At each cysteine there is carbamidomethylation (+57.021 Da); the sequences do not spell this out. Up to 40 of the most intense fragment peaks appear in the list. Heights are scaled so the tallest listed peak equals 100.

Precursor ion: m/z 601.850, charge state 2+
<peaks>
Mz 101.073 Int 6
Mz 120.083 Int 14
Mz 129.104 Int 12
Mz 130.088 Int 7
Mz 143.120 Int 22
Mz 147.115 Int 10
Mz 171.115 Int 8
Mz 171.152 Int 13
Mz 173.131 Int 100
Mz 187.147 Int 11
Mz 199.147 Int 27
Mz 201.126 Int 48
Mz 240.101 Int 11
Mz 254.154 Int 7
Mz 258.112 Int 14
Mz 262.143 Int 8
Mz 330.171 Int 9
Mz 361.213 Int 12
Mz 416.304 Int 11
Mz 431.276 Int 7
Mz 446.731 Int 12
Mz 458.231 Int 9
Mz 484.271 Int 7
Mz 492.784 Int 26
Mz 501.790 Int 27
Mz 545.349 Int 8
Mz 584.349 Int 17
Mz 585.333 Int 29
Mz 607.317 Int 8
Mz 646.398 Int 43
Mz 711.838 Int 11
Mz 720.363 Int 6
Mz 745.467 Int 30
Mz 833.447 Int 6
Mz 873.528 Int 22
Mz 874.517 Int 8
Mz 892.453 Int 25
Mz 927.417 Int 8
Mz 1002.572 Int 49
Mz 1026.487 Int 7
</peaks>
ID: TVEQVTELRK
Confidence: 0.99
Modified residues: none
Elemental formula: C51H91N15O18
Explained intensity: 62%
Cleavages seen: 7 of 9
Protein: Large ribosomal subunit protein uL10 (rplJ, A0A1D2L463)
Location: 36-45
Taxon: Brochothrix thermosphacta
Observed mass: 1201.685 Da
Residues whose order the peaks leave open: T1-V2, L8-R9
Assignments: 101.07 Q immonium; 129.10 y1-H2O; 130.09 y1-NH3; 147.12 y1; 173.13 a2; 201.13 b2; 240.10 int. EQ-H2O; 258.11 int. EQ; 330.17 b3; 416.30 y3; 458.23 b4; 492.78 y8-H2O^2+; 501.79 y8^2+; 545.35 y4; 646.40 y5; 745.47 y6; 873.53 y7; 1002.57 y8

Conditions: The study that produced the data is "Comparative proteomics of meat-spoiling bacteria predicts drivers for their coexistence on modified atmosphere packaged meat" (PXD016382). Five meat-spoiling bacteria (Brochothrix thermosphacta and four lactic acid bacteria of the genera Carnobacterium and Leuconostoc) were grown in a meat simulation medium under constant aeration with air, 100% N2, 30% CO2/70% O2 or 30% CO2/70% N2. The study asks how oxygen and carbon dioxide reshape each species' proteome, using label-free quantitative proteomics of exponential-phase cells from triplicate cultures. The sample: material: bacterial cells; medium: meat simulation medium; time: exponential growth phase. Protein digestion was performed with trypsin. Instrument: Q Exactive HF-X; fragmentation: HCD.